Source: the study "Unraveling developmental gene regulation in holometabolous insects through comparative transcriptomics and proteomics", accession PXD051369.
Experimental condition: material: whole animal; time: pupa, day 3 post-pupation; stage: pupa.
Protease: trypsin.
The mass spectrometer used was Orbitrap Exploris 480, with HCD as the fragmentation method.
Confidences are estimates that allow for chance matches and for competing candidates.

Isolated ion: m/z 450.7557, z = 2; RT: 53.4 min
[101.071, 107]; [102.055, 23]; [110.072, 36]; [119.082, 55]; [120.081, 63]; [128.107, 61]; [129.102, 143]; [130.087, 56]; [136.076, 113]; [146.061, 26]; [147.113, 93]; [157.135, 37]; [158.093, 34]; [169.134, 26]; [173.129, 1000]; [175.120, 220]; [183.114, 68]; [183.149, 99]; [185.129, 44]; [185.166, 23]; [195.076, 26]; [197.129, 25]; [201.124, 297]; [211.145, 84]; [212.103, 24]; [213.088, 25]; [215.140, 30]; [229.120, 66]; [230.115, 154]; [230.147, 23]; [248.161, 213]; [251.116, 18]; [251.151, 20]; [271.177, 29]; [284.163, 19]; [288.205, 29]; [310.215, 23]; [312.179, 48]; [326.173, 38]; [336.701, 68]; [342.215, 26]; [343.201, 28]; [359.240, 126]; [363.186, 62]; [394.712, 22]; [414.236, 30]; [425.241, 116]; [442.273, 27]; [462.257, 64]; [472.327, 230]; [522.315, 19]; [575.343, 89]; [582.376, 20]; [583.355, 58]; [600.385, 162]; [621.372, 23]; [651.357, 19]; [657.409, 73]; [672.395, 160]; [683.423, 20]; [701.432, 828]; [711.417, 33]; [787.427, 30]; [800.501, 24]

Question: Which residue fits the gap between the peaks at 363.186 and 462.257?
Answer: Delta = 99.071; match: valine (V) (residue mass 99.068).

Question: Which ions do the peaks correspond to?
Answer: y1 at 147.113 | y2 at 248.161 | y3 at 363.186 | y4 at 462.257 | y5 at 575.343 | y6 at 672.395 | y6 2+ at 336.701 | y7 at 787.427 | b2 at 229.120 | b3 at 326.173 | y1-H2O at 129.102 | y1-NH3 at 130.087 | y2-H2O at 230.147 | a2 at 201.124 | int PLV at 310.215 | int DPLV at 425.241

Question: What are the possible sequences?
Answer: IDPLVDTK
Match probability: 99%
Further peaks fit a co-eluting peptide: TVTQIALR [z=2] - y1 at 175.120 | y2 at 288.205 | y3 at 359.240 | y4 at 472.327 | y5 at 600.385 | y6 at 701.432 | y7 at 800.501